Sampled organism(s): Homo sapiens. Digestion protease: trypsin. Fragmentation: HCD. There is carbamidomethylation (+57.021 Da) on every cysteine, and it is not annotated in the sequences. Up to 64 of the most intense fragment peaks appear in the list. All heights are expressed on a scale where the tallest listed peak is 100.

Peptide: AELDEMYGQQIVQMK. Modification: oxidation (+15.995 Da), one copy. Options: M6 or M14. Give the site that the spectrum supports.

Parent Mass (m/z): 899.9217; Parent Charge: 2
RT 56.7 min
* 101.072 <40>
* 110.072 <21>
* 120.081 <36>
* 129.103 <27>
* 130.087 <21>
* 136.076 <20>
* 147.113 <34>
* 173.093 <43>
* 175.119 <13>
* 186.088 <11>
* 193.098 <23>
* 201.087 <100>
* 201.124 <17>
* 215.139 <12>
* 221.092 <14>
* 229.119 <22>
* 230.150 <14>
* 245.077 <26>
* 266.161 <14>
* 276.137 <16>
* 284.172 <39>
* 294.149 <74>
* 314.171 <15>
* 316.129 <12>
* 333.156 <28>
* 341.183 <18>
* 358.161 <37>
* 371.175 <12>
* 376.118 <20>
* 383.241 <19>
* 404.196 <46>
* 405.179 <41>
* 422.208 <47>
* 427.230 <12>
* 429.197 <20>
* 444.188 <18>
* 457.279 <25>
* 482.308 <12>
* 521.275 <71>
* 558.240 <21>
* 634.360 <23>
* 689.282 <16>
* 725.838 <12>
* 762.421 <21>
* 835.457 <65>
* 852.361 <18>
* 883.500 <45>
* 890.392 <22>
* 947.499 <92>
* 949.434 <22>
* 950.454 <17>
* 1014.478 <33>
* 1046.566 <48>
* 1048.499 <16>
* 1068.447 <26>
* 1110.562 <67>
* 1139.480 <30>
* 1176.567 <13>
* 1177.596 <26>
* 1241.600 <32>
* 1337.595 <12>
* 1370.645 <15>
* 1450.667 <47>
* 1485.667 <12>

AELDEMYGQQIVQM(+15.99)K, with M14 as the site. Fits M14, not M6: y(2)+ at 294.149, y(4)+ at 521.275 and y(8)+ at 947.499.

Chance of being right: 0.99
Peak assignments:
b(2)+: 201.087
y(8)+: 947.499
y(2)+: 294.149
y(4)+: 521.275
y(9)+: 1110.562
y(9)-CH4SO+: 1046.566
y(3)+: 422.208
y(3)-H2O+: 404.196
y(8)-CH4SO+: 883.500
a(2)+: 173.093
y(3)-NH3+: 405.179
imm Q: 101.072
ELD internal: 358.161
y(1)+: 147.113
y(10)+: 1241.600
y(1)-H2O+: 129.103
DE internal: 245.077
y(10)-CH4SO+: 1177.596
y(4)-CH4SO+: 457.279
YG-CO internal: 193.098
y(5)+: 634.360
LD internal: 229.119
b(5)+: 558.240
y(6)+: 762.421
y(1)-NH3+: 130.087
DEM internal: 376.118
b(4)+: 429.197
imm Y: 136.076
LD-CO internal: 201.124
y(2)-H2O+: 276.137
b(6)+: 689.282
y(11)+: 1370.645
b(3)+: 314.171
y(2)-CH4SO+: 230.150
YG internal: 221.092
y(12)+: 1485.667
GQQI internal: 427.230
GQ internal: 186.088